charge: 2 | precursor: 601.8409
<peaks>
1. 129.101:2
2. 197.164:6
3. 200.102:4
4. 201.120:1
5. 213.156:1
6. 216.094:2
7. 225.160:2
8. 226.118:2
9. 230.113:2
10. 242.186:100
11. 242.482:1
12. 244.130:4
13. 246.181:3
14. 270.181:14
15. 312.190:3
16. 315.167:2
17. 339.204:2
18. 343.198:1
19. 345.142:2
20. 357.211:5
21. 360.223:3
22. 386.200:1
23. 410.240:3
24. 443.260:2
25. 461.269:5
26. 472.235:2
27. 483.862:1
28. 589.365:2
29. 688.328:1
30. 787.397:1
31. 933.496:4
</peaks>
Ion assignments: 246.181 (y2 +VK); 360.223 (y3 +N); 461.269 (y4 +T); 589.365 (y5 +K); 933.496 (y9); 270.181 (b2 +(+57.02)-VL); 357.211 (b3 +S); 343.198 (y3-17); 443.260 (y4-18); 339.204 (b3-18); 410.240 (b4-18); 129.101 (a1); 242.186 (a2); 230.113 (int SAA); 244.130 (int DK); 315.167 (int ADK); 386.200 (int AADK)
Interpretation: (+57.02)-VLSAADKTNVK - fair, 70%; alternatively other - speculative, 30%

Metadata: Recorded for this sample: extract: tryptic peptide digest. Digestion was done with trypsin. These spectra were measured on timsTOF HT.